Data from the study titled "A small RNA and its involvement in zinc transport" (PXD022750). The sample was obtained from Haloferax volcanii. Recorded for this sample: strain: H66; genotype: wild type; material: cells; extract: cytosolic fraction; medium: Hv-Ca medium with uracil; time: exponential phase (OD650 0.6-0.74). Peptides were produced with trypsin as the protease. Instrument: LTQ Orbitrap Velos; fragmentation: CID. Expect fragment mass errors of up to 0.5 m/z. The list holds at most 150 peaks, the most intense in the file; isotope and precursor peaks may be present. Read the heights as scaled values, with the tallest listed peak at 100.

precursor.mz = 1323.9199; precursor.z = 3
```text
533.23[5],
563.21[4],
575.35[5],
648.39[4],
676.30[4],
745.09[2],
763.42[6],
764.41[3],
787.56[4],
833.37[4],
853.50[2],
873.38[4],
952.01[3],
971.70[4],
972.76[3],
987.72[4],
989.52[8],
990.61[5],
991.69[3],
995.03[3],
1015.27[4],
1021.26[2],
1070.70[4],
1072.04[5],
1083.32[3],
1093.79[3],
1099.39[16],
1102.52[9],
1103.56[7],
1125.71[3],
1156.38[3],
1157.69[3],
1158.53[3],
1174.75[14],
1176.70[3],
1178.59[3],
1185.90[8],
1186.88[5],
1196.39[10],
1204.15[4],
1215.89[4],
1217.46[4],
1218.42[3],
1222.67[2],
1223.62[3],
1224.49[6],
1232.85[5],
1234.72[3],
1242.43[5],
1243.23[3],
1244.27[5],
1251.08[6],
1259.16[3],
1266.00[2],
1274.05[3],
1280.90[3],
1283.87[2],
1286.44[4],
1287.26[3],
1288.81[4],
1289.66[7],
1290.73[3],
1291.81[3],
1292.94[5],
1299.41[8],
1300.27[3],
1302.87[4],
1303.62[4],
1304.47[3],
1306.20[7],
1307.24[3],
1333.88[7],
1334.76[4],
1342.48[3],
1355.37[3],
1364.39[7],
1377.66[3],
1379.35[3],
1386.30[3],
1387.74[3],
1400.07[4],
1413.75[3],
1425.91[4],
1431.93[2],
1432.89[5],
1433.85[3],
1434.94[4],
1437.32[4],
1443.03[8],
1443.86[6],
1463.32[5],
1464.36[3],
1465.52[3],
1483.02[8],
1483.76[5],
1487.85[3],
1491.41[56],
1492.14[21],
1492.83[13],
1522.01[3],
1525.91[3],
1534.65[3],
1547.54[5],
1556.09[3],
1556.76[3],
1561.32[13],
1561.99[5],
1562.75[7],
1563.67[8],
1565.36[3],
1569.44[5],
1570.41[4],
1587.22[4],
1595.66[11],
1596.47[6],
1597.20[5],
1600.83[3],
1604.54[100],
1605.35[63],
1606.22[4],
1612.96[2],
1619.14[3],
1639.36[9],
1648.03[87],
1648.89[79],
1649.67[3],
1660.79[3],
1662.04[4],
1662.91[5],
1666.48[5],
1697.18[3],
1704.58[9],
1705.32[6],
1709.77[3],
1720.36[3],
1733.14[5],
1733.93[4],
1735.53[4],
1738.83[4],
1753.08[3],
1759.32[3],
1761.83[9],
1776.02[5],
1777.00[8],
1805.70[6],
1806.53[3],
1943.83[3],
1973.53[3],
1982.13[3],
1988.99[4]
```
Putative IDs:
* DADFGGISPEPSAENLGGLAEAMAEHDADLGVANDGDADR 98%
Mods: none
Backbone bonds with an ion: 10 of 39
Observed mass: 3968.738 Da
Residues whose order the peaks leave open: D1-F4, P9-P11, S12-E14, N15-L16, G17-D29, L30-V32, A33-D35, G36-R40
Ion assignments:
1604.54 → y32++
1648.03 → y33++
1491.41 → y30++ or b30++
1174.75 → y36+++
1102.52 → y11+
1704.58 → y34++
1299.41 → y26++
1443.03 → y29++
1103.56 → y11+ isotope
763.42 → b8+
533.23 → y5+
676.30 → b7+
563.21 → b6+
833.37 → y8+
764.41 → b8+ isotope
1600.83 → b16+